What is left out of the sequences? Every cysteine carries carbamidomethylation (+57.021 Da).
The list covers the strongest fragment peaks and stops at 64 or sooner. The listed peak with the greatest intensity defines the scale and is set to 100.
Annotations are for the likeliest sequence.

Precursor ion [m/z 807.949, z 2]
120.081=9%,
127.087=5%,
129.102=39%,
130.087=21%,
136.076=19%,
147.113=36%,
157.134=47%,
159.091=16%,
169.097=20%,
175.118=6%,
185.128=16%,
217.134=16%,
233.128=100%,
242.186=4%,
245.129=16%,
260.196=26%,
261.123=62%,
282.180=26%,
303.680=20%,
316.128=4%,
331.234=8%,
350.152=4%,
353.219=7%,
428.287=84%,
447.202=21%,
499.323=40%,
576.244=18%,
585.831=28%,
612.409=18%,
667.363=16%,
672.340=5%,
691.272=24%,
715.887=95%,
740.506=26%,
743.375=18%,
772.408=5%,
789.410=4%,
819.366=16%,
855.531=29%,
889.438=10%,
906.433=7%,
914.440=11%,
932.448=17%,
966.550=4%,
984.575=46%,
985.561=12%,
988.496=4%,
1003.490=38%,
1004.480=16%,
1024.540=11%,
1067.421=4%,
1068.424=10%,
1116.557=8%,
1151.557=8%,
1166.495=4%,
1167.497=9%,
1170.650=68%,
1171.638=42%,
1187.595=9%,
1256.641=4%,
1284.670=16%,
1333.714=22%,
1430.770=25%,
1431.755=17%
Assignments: 129.102 -> y1-H2O | 130.087 -> y1-NH3 | 136.076 -> Imm-Y | 147.113 -> y1 | 157.134 -> a2 | 159.091 -> Imm-W | 169.097 -> internal-AP | 185.128 -> b2 | 233.128 -> internal-PY-CO | 242.186 -> y2-H2O | 260.196 -> y2 | 261.123 -> internal-PY | 282.180 -> b3 | 316.128 -> internal-WE | 331.234 -> y3 | 350.152 -> internal-YW | 353.219 -> internal-IAPA | 428.287 -> y4 | 447.202 -> internal-PYW | 499.323 -> y5 | 576.244 -> internal-PYWE | 585.831 -> y10²⁺ | 612.409 -> y6 | 667.363 -> y11²⁺ | 691.272 -> internal-PYWED | 715.887 -> y12²⁺ | 740.506 -> y7 | 819.366 -> internal-PYWEDK | 855.531 -> y8 | 966.550 -> y9-H2O | 984.575 -> y9 | 1003.490 -> b8 | 1170.650 -> y10 | 1284.670 -> b11 | 1333.714 -> y11 | 1430.770 -> y12
Candidate peptides:
#1 ALPYWEDKIAPALK, secure
Modified residues: none; Calculated mass: 1613.8817 Da; Backbone bonds with an ion: 12 of 13; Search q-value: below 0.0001; Protein match: 2,3-bisphosphoglycerate-dependent phosphoglycerate mutase (gpmA, P59161); Location: 159-172; Organism: Streptococcus mutans; Precursor neutral mass: 1613.883 Da; Order not fixed by the main ion series: A1-L2

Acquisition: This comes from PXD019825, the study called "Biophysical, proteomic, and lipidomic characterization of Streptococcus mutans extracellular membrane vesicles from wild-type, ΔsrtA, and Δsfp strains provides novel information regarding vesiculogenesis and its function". Taxonomy: Streptococcus mutans serotype C. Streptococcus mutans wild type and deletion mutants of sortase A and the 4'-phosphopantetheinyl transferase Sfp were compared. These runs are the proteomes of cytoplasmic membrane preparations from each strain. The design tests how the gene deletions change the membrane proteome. Conditions of this sample: material: cytoplasmic membrane; medium: Terleckyj defined medium; genotype: wild type. Digestion was done with trypsin. Which instrument? Q Exactive HF.